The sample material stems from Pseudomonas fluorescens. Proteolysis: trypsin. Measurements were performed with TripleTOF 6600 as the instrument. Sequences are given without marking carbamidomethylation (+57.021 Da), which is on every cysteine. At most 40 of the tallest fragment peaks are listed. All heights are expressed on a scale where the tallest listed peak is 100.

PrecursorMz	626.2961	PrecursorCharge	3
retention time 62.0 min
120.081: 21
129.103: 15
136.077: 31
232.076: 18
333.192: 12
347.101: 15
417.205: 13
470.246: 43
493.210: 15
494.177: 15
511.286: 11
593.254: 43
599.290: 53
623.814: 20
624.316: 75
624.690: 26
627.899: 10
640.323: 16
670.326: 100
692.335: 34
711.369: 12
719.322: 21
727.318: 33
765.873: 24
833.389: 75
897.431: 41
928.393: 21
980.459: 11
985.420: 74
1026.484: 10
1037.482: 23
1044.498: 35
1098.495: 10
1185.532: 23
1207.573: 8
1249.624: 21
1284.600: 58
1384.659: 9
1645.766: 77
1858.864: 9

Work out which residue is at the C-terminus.
That is arginine (R).

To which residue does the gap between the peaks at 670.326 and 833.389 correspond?
Measured gap 163.063 versus residue mass 163.063: a match to tyrosine (Y).

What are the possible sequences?
[Gln->pyro-Glu]-QLSKAEAEGFYAEHSAR
Reliability: very high, 99%

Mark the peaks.
imm F = 120.081 | imm Y = 136.077 | y3 = 333.192 | y7 2+ = 417.205 | y4 = 470.246 | b5 = 511.286 | y5 = 599.290 | b6 = 640.323 | y6 = 670.326 | b7 = 711.369 | y13 2+ = 719.322 | y7 = 833.389 | b9 = 897.431 | y8 = 980.459 | b10-H2O = 1026.484 | y9 = 1037.482 | b10 = 1044.498 | b11 = 1207.573